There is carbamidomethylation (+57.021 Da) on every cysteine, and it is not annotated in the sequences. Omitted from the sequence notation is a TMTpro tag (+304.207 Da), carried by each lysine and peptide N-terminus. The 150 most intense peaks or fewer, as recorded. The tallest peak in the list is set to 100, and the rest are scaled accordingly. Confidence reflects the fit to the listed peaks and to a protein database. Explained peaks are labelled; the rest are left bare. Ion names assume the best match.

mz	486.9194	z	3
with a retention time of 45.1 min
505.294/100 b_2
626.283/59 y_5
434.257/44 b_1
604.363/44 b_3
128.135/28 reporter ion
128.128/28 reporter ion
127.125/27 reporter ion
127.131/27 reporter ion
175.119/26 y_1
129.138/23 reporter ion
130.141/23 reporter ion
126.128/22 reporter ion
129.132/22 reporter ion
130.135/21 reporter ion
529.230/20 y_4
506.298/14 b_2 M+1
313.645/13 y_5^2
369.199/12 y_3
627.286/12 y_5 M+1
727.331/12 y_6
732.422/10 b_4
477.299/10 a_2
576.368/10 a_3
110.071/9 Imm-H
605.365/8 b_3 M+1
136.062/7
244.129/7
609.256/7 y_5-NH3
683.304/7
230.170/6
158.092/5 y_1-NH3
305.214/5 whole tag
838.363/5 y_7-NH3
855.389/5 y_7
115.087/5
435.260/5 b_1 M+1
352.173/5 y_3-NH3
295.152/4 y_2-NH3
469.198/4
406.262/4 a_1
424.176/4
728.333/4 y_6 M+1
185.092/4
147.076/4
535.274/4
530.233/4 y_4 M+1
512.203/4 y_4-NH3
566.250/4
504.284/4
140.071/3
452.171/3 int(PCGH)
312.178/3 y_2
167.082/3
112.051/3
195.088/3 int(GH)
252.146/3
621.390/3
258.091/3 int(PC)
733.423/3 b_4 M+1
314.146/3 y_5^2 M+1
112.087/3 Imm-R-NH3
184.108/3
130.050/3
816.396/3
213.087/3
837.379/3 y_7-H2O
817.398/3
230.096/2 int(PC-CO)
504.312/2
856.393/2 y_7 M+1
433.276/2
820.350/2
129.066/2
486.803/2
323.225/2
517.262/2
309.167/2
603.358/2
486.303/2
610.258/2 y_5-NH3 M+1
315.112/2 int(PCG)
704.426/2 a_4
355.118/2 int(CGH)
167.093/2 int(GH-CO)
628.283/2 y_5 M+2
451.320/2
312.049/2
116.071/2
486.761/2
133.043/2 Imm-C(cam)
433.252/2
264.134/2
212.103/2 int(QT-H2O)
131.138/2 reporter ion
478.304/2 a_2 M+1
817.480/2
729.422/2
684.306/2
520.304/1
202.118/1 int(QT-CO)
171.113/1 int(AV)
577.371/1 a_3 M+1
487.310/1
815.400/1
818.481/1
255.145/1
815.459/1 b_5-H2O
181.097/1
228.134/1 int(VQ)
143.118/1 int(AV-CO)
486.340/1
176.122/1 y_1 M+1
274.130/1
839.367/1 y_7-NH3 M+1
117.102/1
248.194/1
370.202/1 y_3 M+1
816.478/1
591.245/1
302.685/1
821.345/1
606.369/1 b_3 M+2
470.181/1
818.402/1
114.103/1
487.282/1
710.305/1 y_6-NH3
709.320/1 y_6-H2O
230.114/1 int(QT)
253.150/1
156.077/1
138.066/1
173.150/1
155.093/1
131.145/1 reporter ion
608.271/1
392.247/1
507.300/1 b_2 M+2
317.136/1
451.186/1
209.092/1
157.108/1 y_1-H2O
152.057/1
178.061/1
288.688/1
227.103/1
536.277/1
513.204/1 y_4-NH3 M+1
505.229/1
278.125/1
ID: EAVQTPCGHR
Chance of being right: 99%
Chemical formula: C54[13C]7H100N18[15N]2O19S | Monoisotopic mass: 1457.7370 Da | Matched intensity: 82% | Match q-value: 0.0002 | Protein match: TNF receptor-associated factor 6 (TRAF6, Q9Y4K3) | Residues: 79-88 | Protein's organism: Homo sapiens

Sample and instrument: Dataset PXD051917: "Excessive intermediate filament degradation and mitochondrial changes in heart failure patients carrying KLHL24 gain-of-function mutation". Sampled organism(s): Homo sapiens. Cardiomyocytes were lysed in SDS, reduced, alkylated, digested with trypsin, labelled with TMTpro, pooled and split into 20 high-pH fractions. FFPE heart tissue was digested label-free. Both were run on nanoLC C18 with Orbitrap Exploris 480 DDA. Protein cleavage by trypsin. MS2 spectra: HCD, acquired on Orbitrap Exploris 480.